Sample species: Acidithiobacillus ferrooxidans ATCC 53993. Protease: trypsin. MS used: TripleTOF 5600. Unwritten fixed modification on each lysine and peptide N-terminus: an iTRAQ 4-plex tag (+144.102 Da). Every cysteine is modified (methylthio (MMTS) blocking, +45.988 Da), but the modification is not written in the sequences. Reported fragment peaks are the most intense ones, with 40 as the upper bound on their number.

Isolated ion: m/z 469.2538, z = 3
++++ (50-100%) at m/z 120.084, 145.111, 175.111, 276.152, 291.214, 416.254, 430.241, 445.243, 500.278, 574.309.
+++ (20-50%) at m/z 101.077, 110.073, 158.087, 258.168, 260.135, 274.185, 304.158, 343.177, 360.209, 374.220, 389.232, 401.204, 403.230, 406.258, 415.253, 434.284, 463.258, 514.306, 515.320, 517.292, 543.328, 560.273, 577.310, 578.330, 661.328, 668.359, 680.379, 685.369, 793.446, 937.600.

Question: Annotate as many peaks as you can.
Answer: {"y2": 304.158, "y3": 403.230, "y4": 500.278, "y6": 685.369, "b1": 276.152, "b2": 389.232, "b3": 517.292, "b4": 574.309}

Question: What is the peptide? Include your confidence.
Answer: MLQGFGQPVER
Conf.: high

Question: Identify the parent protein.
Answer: 3-phosphoshikimate 1-carboxyvinyltransferase (aroA, B5EQ20), residues 199 to 209.

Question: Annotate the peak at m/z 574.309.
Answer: That's b4 at m/z 574.309, in other words the first 4 residues (MLQG), charge 1+.

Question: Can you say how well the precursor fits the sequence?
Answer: Error +6.4 ppm vs. calculated m/z 469.2508.

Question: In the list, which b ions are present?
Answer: b1, b2, b3 and b4.